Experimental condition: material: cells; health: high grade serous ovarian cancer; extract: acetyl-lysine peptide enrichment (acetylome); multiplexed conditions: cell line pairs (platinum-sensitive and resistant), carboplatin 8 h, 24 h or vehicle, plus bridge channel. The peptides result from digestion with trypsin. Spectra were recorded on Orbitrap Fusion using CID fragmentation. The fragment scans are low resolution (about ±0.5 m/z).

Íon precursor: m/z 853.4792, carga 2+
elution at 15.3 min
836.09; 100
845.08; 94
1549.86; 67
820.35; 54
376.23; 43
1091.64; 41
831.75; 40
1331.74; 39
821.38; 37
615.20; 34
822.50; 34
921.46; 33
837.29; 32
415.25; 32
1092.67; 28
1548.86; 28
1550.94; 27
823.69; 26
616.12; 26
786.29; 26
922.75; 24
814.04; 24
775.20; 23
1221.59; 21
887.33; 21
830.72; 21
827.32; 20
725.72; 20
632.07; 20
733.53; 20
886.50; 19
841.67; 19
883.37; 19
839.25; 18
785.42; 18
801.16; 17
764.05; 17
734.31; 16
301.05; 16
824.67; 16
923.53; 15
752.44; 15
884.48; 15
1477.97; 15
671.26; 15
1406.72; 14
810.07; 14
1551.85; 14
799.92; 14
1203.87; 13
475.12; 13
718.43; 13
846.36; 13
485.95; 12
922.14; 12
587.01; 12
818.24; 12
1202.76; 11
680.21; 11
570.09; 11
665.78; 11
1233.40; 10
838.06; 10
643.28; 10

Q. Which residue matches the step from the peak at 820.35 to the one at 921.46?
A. The interval measures 101.11 and matches threonine (T), residue mass 101.05.

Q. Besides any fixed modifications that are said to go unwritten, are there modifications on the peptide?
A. Yes, list a TMT 6/10/11-plex tag on the N-terminus, acetylation on K5 and a TMT 6/10/11-plex tag on K12.

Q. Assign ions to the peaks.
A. y1 376.23 | y5 733.53 | y6 820.35 | y7 921.46 | y8 1091.64 | b1 301.05 | b2 415.25 | b4 615.20 | b5 785.42 | b6 886.50 | b11^2 665.78 | y6 M+1 821.38 | y8 M+1 1092.67

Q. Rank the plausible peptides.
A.
#1 (+229.16)-ANAEK(+42.01)TSGSNVK(+229.16) (99%)

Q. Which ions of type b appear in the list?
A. b1, b2, b4, b5, b6 and b11.

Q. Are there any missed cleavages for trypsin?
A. Zero.

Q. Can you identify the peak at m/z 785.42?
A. At m/z 785.42 the ion is b5, which denotes the first 5 residues (ANAEK), charge 1+.

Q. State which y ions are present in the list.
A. y1, y5, y6, y7 and y8.